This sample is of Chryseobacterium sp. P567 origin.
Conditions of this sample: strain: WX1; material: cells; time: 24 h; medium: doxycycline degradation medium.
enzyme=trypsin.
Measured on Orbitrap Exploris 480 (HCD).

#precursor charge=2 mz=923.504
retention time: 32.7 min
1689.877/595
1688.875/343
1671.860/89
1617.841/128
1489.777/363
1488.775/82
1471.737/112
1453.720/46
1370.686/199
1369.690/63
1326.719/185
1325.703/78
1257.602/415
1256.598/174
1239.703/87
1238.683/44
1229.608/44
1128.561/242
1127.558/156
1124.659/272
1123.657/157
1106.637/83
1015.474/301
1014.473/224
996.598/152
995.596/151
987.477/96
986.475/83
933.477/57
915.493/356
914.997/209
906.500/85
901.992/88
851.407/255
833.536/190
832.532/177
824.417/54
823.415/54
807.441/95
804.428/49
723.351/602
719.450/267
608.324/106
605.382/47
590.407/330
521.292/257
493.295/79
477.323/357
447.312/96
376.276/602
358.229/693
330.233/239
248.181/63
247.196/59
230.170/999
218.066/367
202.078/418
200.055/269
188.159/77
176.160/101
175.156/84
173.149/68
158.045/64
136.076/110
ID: [TMT6plex]-QYSDQYLELTK[TMT6plex] - 0.99
Mods: a TMT 6/10/11-plex tag on the N-terminus and a TMT 6/10/11-plex tag on K11 | Elemental formula: C78[13C]8H134N16[15N]2O26 | Intensity explained: 58% | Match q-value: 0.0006 | Stretches of unproven order: none
Explained peaks: 136.076: imm. Y, 230.170: cleaved tag, 330.233: a1, 358.229: b1, 376.276: y1, 477.323: y2, 493.295: a2, 521.292: b2, 590.407: y3, 608.324: b3, 719.450: y4, 723.351: b4, 823.415: a5, 824.417: a5 isotope, 832.532: y5, 833.536: y5 isotope, 851.407: b5, 914.997: precursor-NH3²⁺, 915.493: precursor-NH3²⁺ isotope, 986.475: a6, 987.477: a6 isotope, 995.596: y6, 996.598: y6 isotope, 1014.473: b6, 1106.637: y7-NH3, 1123.657: y7, 1127.558: b7, 1238.683: y8, 1256.598: b8, 1325.703: y9, 1369.690: b9, 1488.775: y10